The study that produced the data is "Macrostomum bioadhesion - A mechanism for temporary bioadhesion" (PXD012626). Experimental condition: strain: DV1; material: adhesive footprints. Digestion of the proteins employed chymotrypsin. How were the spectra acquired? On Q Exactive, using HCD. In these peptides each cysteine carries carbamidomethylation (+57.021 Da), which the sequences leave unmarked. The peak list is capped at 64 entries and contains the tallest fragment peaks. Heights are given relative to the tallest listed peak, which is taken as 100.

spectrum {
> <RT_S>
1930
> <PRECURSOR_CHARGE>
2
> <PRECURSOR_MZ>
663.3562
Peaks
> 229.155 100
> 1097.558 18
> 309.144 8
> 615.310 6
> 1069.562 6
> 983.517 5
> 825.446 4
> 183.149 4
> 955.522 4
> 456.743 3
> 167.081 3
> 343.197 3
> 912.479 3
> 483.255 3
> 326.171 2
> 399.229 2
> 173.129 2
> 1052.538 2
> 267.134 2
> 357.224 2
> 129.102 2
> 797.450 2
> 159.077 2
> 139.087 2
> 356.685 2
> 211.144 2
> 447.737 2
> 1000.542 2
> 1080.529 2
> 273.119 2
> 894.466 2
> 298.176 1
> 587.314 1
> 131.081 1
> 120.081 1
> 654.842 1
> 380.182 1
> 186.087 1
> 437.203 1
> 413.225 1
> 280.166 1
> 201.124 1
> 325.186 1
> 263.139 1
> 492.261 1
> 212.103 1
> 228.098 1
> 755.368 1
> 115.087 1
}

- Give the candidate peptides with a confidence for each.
  SIREEPLSANPL
Confidence: confident

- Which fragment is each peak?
  229.155: y2
343.197: y3
201.124: b2
357.224: b3
615.310: b5
356.685: b6(2+)
825.446: b7
413.225: b7(2+)
912.479: b8
456.743: b8(2+)
983.517: b9
492.261: b9(2+)
1097.558: b10
211.144: y2-18
325.186: y3-18
326.171: y3-17
483.255: y5-18
894.466: b8-18
447.737: b8-18(2+)
1080.529: b10-17
173.129: a2
587.314: a5
797.450: a7
955.522: a9
1069.562: a10
654.842: precursor-17(2+)
131.081: internal-SA-28
159.077: internal-SA
186.087: internal-AN
212.103: internal-NP
273.119: internal-SAN
280.166: internal-PLS-18
298.176: internal-PLS

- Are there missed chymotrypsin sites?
  The chain stayed uncut after L7, which makes 1.

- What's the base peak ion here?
  The peak at m/z 229.155 is the ion y2, which here means the last 2 residues (PL), charge 1+.

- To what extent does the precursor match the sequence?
  Since the calculated m/z is 663.3566, the error works out to -0.6 ppm.

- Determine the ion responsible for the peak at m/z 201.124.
  The ion b2 accounts for m/z 201.124: the first 2 residues (SI), charge 1+.